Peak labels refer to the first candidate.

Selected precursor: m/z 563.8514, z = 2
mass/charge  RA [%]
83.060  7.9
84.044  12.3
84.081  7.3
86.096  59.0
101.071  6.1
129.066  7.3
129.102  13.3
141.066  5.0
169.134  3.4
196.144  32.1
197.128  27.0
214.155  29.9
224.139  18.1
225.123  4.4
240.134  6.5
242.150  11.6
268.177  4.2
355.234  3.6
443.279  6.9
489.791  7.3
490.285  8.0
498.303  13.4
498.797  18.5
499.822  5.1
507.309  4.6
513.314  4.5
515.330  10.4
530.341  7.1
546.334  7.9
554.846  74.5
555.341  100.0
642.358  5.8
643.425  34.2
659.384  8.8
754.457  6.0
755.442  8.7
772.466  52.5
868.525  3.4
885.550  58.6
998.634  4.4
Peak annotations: 515.330 -> y4 | 643.425 -> y5 | 772.466 -> y6 | 885.550 -> y7 | 443.279 -> y7^2+ | 998.634 -> y8 | 499.822 -> y8^2+ | 242.150 -> b2 | 355.234 -> b3 | 498.303 -> b8^2+ | 754.457 -> y6-H2O | 755.442 -> y6-NH3 | 868.525 -> y7-NH3 | 224.139 -> b2-H2O | 225.123 -> b2-NH3 | 489.791 -> b8-NH3^2+ | 101.071 -> a1 | 214.155 -> a2 | 554.846 -> precursor-H2O^2+ | 555.341 -> precursor-NH3^2+ | 84.044 -> imm E-H2O | 84.081 -> imm K-NH3 | 86.096 -> imm L/I
Possible identities:
- QLIEKRLNL: 0.99
PTMs: none | Formula: C50H91N15O14 | Precursor mass error: +1.1 ppm | Explained intensity: 76% | Bond coverage: 6 of 8 | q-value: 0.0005 | Source protein: Exportin-1 (XPO1, O14980) | Observed mass: 1125.688 Da | Residues whose order the peaks leave open: R6-N8

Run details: The material is from Homo sapiens. Experimental condition: run type: fraction series; strain: SK-N-MC expressing HLA-A*02:01; material: cells; health: Ewing sarcoma; treatment: interferon gamma; dose: 100 IU/mL; time: 24 h; extract: HLA class I peptides (bb7.2 immunoprecipitation); fraction: 10. The analysis was done without digesting the sample with a protease. These are HCD spectra acquired on Orbitrap Fusion.